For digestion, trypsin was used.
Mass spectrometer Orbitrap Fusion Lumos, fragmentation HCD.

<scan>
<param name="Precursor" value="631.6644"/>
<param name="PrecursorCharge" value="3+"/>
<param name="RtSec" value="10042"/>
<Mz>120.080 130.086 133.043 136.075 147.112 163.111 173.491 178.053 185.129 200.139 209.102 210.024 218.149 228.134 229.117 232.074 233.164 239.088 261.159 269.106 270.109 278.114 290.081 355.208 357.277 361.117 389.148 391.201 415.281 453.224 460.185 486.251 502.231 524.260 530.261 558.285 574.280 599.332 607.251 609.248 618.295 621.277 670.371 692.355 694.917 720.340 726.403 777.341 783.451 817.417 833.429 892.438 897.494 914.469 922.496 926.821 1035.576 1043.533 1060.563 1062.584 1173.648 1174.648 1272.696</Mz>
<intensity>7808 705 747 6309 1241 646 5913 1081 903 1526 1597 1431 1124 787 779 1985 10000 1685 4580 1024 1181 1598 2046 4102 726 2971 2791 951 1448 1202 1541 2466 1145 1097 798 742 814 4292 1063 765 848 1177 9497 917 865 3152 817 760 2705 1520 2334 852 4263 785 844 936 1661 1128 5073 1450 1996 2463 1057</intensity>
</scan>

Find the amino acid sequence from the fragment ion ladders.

The precursor, m/z 631.6644 with charge state 3+, has neutral mass 1891.971 Da.

Reading from the C-terminal end, the y series starts at water plus a proton (19.018):
y1 147.112: +128.094 = K
y2 218.149: +71.037 = A
y3 355.208: +137.059 = H
y4 486.251: +131.043 = M
y5 599.332: +113.081 = L/I
y6 670.371: +71.039 = A
y7 783.451: +113.080 = L/I
y8 897.494: +114.043 = N
y9 1060.563: +163.069 = Y
y10 1173.648: +113.085 = L/I
Beyond the last y ion, up to the whole peptide (MH+): 719.33 = a gap, left open

b ladder, read from the N-terminal end, beginning with a proton (1.007):
b2 261.159: +260.152 = a gap that could be F + L/I
b? 621.277: +360.118 = a gap, left open
b? 720.340: +99.063 = V
b? 833.429: +113.089 = L/I

What the steps support is (260.152 Da)(360.118 Da)VLYNLALMHAK; they leave the rest open. Leu and Ile weigh the same, so both are written L.

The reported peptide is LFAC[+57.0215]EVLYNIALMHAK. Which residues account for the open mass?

260.152: LF, 260.152 by calculation
360.118: AC[+57.0215]E, 360.110 by calculation
Peptide mass: 1891.969 Da (calculated).

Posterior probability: 0.99
Peak labels:
120.08	F immonium
130.09	y(1)-NH3
133.04	C(cam) immonium
136.08	Y immonium
147.11	y(1)
185.13	int. IA
200.14	y(2)-H2O
209.10	int. HA
218.15	y(2)
228.13	int. NI
229.12	int. EV
232.07	int. AC[+57.0215]
233.16	a(2)
261.16	b(2)
269.11	int. MH
278.11	int. YN
290.08	int. C[+57.0215]E
355.21	y(3)
361.12	int. AC[+57.0215]E
389.15	int. C[+57.0215]EV
453.22	int. ALMH
460.19	int. AC[+57.0215]EV
486.25	y(4)
502.23	int. C[+57.0215]EVL
599.33	y(5)
621.28	b(5)
670.37	y(6)
720.34	b(6)
783.45	y(7)
833.43	b(7)
897.49	y(8)
1043.53	y(9)-NH3
1060.56	y(9)
1173.65	y(10)
1174.65	y(10) isotope
1272.70	y(11)